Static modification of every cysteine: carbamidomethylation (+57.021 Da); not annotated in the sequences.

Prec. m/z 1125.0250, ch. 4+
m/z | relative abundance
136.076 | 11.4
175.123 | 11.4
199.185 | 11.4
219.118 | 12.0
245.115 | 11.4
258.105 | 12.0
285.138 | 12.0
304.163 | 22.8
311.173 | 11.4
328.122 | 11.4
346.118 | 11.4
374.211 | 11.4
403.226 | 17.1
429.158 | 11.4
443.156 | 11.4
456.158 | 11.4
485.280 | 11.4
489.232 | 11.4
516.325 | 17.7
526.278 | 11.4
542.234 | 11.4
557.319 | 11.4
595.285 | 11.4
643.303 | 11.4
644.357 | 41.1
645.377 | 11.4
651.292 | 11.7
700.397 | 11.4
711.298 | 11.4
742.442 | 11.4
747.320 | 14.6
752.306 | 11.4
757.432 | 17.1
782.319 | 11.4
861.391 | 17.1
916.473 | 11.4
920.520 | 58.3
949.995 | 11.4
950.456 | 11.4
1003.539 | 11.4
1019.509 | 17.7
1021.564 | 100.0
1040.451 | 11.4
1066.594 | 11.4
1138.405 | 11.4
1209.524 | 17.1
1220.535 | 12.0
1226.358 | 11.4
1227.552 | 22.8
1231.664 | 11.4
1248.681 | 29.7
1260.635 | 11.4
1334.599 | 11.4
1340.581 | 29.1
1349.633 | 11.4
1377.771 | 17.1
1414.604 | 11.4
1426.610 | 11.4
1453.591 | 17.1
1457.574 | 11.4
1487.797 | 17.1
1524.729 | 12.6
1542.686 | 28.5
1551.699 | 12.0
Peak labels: 1021.564 -> y8+, 920.520 -> y7+, 1248.681 -> y10+, 1340.581 -> b23++, 1542.686 -> b13+, 304.163 -> y2+, 1227.552 -> b10+, 403.226 -> y3+, 1209.524 -> b21++, 1487.797 -> y12-H2O+, 1551.699 -> b27-H2O++, 136.076 -> immonium Y, 1003.539 -> y8-H2O+, 1231.664 -> y10-NH3+
Best match: GYFDEEMNKILSDPDDDTKGFFDPNTQENLTYLQLVER
Confidence: toss-up, 60%
Other possibilities: anything else (toss-up, 40%)
Precursor neutral mass: 4496.071 Da

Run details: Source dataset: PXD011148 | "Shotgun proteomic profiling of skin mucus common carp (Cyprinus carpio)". Species sampled: Cyprinus carpio. Experimental condition: material: skin mucus; treatment: Ichthyophthirius multifiliis exposure by cohabitation; time: 1 day post-exposure; group: exposed 1 day. Proteins were cut into peptides with trypsin. Instrument of acquisition: TripleTOF 5600.